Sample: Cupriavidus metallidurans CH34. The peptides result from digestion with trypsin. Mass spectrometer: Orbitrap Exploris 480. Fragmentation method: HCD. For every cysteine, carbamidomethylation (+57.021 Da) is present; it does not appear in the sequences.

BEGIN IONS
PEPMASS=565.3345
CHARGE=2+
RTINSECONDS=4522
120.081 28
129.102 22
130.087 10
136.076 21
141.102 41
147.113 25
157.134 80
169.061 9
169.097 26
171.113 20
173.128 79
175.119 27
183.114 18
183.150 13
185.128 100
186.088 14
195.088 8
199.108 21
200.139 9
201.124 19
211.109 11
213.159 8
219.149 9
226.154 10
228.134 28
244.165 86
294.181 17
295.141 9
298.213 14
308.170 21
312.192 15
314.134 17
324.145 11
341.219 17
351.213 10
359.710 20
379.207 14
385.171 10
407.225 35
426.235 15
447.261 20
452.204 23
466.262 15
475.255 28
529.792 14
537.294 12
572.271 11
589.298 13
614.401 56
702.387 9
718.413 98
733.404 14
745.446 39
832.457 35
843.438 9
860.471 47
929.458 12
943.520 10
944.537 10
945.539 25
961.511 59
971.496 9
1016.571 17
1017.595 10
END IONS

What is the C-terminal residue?
Lysine, symbol K.

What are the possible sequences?
* LAINPTLYPK, 99%

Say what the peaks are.
y1-H2O at 129.102; y1-NH3 at 130.087; imm(Y) at 136.076; y1 at 147.113; a2 at 157.134; b2 at 185.128; y2-H2O at 226.154; y2 at 244.165; internal PTL-H2O at 294.181; b3 at 298.213; internal PTL at 312.192; y6^2+ at 359.710; y3 at 407.225; internal INPT at 426.235; internal PTLY at 475.255; y6 at 718.413; y7 at 832.457; y8 at 945.539; y9 at 1016.571

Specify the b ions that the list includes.
b2 and b3.

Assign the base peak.
Identity of m/z 185.128: b2 - the first 2 residues (LA), charge 1+.

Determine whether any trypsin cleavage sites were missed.
No missed cleavages.

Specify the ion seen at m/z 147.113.
m/z 147.113 is due to y1, that is, the last residue (K), charge 1+.